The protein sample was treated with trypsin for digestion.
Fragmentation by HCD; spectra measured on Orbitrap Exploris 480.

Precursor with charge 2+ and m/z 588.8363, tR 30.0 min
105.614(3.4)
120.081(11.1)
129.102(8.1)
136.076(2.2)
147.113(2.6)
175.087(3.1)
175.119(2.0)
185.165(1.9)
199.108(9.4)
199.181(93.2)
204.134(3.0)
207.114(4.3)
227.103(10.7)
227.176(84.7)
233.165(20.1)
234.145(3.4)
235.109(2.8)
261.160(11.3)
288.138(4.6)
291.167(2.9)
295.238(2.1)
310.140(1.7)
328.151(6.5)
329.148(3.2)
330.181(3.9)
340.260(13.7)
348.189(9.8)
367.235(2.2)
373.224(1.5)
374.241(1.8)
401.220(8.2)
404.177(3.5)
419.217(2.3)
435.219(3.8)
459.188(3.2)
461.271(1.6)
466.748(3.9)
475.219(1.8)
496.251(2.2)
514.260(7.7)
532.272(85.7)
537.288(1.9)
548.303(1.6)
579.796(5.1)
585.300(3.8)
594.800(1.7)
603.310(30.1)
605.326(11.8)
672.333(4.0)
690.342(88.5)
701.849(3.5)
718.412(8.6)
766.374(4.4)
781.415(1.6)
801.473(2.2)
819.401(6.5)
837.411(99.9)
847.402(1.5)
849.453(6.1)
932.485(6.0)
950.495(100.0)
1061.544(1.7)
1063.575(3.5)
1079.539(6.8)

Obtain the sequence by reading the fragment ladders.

Charge 2+ and m/z 588.8363 put the neutral mass of the precursor at 1175.658 Da.

y series | from C-terminus | start H2O + H+ (19.018):
y1 147.113: +128.095 = K
y2 204.134: +57.021 = G
y3 291.167: +87.033 = S
y4 348.189: +57.022 = G
y5 435.219: +87.030 = S
y6 532.272: +97.053 = P
y7 603.310: +71.038 = A
y8 690.342: +87.032 = S
y9 837.411: +147.069 = F
y10 950.495: +113.084 = L/I
y11 1063.575: +113.080 = L/I
Gap between the last y ion and the whole peptide (MH+): 113.09 = L/I

b ladder (N-terminus first), start = proton (1.007):
b2 227.176: +226.169 = maybe L/I + L/I
b3 340.260: +113.084 = L/I

Record: peptide LIIFSAPSGSGK, matched; mass 1175.655 Da, calculated. The steps do not tell L from I, so the letters chosen there are not shown by the ladders.

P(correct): 0.99
Ions assigned:
120.081 immonium F
129.102 y1-H2O
147.113 y1
199.181 a2
204.134 y2
207.114 internal FS-CO
227.176 b2
233.165 internal IF-CO
235.109 internal FS
261.160 internal IF
291.167 y3
329.148 internal PSGS
330.181 y4-H2O
340.260 b3
348.189 y4
374.241 internal IIF
435.219 y5
466.748 y10-H2O²⁺
514.260 y6-H2O
532.272 y6
585.300 y7-H2O
603.310 y7
672.333 y8-H2O
690.342 y8
819.401 y9-H2O
837.411 y9
932.485 y10-H2O
950.495 y10
1063.575 y11
Looks chimeric with: LKLVKPGNPLDPETMIGSQVSK (4+), giving y2 234.145, y4 461.271, y5 548.303, y6 605.326, y7 718.412, y8 849.453, y10 1079.539